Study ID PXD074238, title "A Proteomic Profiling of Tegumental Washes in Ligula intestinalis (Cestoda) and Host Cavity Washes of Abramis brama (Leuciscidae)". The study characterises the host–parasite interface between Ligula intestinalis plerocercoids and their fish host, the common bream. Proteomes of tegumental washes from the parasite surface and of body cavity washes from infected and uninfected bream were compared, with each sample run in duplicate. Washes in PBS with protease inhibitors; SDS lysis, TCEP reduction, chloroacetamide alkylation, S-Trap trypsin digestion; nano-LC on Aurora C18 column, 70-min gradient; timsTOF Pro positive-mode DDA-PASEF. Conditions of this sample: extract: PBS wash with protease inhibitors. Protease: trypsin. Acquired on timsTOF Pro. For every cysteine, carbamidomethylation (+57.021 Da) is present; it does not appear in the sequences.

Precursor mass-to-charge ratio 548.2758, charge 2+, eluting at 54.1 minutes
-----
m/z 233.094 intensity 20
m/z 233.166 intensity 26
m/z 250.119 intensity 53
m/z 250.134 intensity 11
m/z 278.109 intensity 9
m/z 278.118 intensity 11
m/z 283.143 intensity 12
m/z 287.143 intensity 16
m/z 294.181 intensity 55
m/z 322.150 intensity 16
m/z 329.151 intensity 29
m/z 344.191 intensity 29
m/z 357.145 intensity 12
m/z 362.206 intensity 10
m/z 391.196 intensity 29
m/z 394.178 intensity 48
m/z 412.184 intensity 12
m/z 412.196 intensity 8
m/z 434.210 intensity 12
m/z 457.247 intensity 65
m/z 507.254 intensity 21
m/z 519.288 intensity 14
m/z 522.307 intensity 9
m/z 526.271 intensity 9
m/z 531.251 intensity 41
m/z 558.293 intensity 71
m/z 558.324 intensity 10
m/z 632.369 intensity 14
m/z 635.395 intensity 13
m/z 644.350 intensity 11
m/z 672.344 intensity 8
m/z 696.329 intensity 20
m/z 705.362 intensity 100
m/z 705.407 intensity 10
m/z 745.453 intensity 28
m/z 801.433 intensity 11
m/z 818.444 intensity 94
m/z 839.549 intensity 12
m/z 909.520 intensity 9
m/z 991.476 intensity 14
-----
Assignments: 250.12 = a2+, 278.11 = b2+, 294.18 = y2+, 362.21 = internal-LFT, 391.20 = b3+, 394.18 = internal-FTY-H2O, 412.18 = internal-FTY, 457.25 = y3+, 558.29 = y4+, 705.36 = y5+, 818.44 = y6+
Matches:
1) NYLFTYFK [99%]
Mass error: -6.1 ppm
Cleavages seen: 5 of 7
Precursor neutral mass: 1094.537 Da
Stretches of unproven order: N1-Y2, F7-K8